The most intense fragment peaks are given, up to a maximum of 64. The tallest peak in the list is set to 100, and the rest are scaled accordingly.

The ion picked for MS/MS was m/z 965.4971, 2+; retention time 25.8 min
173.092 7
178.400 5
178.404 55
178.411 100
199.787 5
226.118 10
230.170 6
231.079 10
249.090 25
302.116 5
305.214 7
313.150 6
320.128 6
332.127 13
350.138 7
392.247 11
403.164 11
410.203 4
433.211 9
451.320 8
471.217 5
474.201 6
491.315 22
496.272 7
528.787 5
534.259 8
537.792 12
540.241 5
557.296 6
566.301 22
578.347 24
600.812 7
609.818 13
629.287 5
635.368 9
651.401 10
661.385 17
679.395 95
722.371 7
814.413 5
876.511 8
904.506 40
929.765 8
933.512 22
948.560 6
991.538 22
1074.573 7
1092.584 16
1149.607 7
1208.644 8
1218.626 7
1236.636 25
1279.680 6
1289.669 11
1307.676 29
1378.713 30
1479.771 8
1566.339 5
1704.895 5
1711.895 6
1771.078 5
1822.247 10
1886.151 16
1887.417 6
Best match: (+304.21)-SVSTPQSTGSAATM(+15.99)TAL
Confidence: 90%
PTMs: a TMTpro tag on the N-terminus and oxidation on M14; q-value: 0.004; Protein: Synergin gamma (SYNRG, Q9UMZ2); Protein positions: 642-658; Neutral mass: 1928.980 Da; Specificity: one end was not made by the enzyme; Residues whose order the peaks leave open: P5-Q6, M14-L17
Ions assigned:
679.395,b4
904.506,b6
1378.713,b12
1307.676,b11
1236.636,b10
249.090,int. TM(+15.99)
578.347,b3
991.538,b7
491.315,b2
661.385,b4-H2O
1092.584,b8
332.127,int. TM(+15.99)T-H2O
1289.669,b11-H2O
392.247,b1
231.079,int. TM(+15.99)-H2O
226.118,int. PQ
651.401,a4
433.211,y4-H2O
1479.771,b13
534.259,y5-H2O
1208.644,a10
876.511,a6
350.138,int. TM(+15.99)T
1074.573,b8-H2O
1218.626,b10-H2O
1149.607,b9
173.092,int. AT
305.214,whole tag
1279.680,a11
320.128,int. ATM(+15.99)
313.150,int. PQS
471.217,int. PQSTG
302.116,int. ATM(+15.99)-H2O

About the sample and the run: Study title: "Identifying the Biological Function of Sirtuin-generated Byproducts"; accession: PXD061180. The sample originates from Homo sapiens. Recorded for this sample: strain: HCT116; material: cell lysate; extract: soluble fraction after 48-58 °C heat gradient; multiplexed treatments: water control, O-acetyl-ADP-ribose, ADP-ribose, nicotinamide, NAD, AMP (1 mM each). Protein digestion was performed with trypsin. MS2 spectra: HCD, acquired on Orbitrap Fusion Lumos.